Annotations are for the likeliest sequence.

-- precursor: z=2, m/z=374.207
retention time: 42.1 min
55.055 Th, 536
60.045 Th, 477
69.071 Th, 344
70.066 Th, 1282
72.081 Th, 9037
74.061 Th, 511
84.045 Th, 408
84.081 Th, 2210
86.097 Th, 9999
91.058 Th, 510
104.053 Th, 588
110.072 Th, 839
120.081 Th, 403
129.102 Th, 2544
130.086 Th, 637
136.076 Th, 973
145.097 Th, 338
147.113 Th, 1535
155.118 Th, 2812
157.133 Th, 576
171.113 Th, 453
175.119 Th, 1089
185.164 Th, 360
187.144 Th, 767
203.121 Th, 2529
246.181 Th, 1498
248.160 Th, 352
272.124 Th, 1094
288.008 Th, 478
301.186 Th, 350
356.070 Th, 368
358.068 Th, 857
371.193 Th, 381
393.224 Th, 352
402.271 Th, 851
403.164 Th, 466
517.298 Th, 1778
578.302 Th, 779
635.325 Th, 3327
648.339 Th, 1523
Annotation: 147.113 y1 +K, 246.181 y2 +V, 402.271 y4 +GV, 517.298 y5 +D, 648.339 y6 +M, 403.164 b4, 129.102 y1-H2O, 130.086 y1-NH3, 203.121 a2, 272.124 internal DGV, 371.193 internal DGVV, 72.081 Imm-V, 84.081 Imm-K-NH3, 104.053 Imm-M
Peptide candidates:
1. VMDGVVK (prob. 99%)
Modifications: none
Calculated monoisotopic mass: 746.3997 Da
Backbone bonds with an ion: 6 of 6
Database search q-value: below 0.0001
Neutral mass: 746.399 Da
Residues the ladder does not order: none

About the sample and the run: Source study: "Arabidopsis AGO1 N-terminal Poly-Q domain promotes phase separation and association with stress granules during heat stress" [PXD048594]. The sample was taken from Arabidopsis thaliana. GFP-trap magnetic IP from ground seedlings, on-bead trypsin digestion, nanoLC-MS/MS on Q Exactive Plus with EASY-nanoLC 1000; Mascot and Proline spectral counts. The sample: material: seedlings, GFP immunoprecipitate. The digestion used trypsin. MS used: Q Exactive Plus.